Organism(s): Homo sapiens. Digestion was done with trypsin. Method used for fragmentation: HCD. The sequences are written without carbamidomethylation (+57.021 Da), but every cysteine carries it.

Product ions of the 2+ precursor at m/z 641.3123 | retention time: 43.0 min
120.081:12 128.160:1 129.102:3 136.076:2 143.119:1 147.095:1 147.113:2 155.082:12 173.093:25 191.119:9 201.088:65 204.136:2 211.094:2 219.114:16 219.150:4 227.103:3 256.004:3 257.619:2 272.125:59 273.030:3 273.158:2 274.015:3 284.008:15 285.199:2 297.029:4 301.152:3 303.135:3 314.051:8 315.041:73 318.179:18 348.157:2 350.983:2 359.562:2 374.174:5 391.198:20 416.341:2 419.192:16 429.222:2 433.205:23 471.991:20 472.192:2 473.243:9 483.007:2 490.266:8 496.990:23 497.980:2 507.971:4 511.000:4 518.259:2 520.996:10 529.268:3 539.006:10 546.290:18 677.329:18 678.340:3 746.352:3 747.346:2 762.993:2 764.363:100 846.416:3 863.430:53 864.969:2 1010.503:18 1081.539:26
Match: AEAFVSMIDNGK, 99%
Modifications: none | Elemental formula: C55H88N14O19S | Theoretical neutral mass: 1280.6071 Da | Intensity explained: 68% | Cleavages seen: 10 of 11 | Protein's organism: Homo sapiens | Observed mass: 1280.610 Da | Stretches of unproven order: A1-E2
Ions assigned: 120.081: Imm-F | 129.102: y1-H2O | 147.113: y1 | 173.093: a2 | 191.119: internal-AF-CO | 201.088: b2 | 204.136: y2 | 219.114: internal-AF | 272.125: b3 | 301.152: y3-NH3 | 318.179: y3 | 348.157: internal-EAF | 374.174: y7-NH3++ | 391.198: a4 | 419.192: b4 | 433.205: y4 | 490.266: a5 | 518.259: b5 | 529.268: y5-NH3 | 546.290: y5 | 677.329: y6 | 746.352: y7-H2O | 764.363: y7 | 863.430: y8 | 1010.503: y9 | 1081.539: y10